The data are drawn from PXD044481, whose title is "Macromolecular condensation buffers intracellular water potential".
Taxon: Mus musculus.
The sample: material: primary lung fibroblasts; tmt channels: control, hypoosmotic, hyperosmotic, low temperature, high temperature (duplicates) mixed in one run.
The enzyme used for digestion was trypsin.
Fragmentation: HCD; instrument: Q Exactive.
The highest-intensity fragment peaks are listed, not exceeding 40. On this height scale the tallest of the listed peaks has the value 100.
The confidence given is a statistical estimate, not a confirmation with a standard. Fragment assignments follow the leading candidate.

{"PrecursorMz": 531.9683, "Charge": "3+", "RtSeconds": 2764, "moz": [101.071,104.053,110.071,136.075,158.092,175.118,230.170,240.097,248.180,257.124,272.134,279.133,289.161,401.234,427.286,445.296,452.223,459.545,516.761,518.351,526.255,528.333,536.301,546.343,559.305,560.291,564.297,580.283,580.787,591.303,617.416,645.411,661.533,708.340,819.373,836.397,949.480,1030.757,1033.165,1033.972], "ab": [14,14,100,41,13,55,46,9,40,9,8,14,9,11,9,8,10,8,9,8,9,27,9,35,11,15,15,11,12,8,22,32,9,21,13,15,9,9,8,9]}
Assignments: immonium Q (101.071), immonium Y (136.075), y1-NH3+ (158.092), y1+ (175.118), cleaved tag (230.170), QQ internal (257.124), y2-NH3+ (272.134), y2+ (289.161), b2-H2O+ (427.286), b2+ (445.296), y3+ (452.223), a3+ (518.351), b3-H2O+ (528.333), b3+ (546.343), y4+ (580.283), a4+ (617.416), b4+ (645.411), y5+ (708.340), y6-NH3+ (819.373), y6+ (836.397), y7+ (949.480)
Putative peptide: K[TMT6plex]STVLQQQYNR, probability 0.65; [TMT6plex]-KSTVLQQQYNR, probability 0.30
Source protein: Talin-1 (Tln1, P26039)
Protein positions: 428-438
Protein's organism: Mus musculus
Observed mass: 1592.883 Da